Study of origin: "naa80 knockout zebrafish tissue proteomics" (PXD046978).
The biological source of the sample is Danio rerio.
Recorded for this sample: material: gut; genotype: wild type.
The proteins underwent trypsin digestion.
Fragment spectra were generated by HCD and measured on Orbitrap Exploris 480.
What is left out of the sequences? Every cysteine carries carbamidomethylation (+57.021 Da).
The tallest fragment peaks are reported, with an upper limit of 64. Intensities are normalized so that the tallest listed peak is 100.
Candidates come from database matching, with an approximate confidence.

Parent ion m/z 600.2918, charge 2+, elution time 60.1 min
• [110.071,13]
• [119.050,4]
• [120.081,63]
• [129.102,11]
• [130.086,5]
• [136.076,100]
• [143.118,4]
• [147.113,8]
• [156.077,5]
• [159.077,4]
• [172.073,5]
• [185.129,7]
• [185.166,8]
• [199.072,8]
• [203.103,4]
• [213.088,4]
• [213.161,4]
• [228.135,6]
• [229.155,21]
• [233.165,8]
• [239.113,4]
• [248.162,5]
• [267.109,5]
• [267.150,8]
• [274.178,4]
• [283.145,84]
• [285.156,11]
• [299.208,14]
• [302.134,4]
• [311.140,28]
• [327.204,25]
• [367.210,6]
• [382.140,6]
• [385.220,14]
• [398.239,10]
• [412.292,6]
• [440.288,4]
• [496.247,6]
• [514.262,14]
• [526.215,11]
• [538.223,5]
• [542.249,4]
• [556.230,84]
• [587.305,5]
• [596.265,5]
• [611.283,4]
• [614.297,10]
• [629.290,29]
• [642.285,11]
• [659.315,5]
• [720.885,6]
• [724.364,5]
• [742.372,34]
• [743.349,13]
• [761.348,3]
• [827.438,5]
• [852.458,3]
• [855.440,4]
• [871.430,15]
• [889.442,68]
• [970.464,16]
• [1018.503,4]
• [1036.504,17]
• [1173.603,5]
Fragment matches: y1 +K = 147.113 | y2 +T = 248.162 | y3 +H = 385.220 | y4 +E = 514.262 | y5 +D = 629.290 | y6 +I = 742.372 | y7 +F = 889.442 | y8 +F = 1036.504 | b2 +YF = 311.140 | y1-18 = 129.102 | y1-17 = 130.086 | y3-18 = 367.210 | y4-18 = 496.247 | y5-18 = 611.283 | y6-18 = 724.364 | y7-18 = 871.430 | y8-18 = 1018.503 | a2 = 283.145 | internal HT = 239.113 | internal EH = 267.109 | imm. H = 110.071 | imm. F = 120.081 | imm. Y = 136.076
Peptide call: YFFIDEHTK, 99%
Modifications: none
Chemical formula: C58H78N12O16
Precursor error: +2.6 ppm
Cleavages seen: 8 of 8
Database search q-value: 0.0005
From protein: Epiplakin isoform X1 (eppk1, A0AC58HX54)
Peptide ends: one end was not made by the enzyme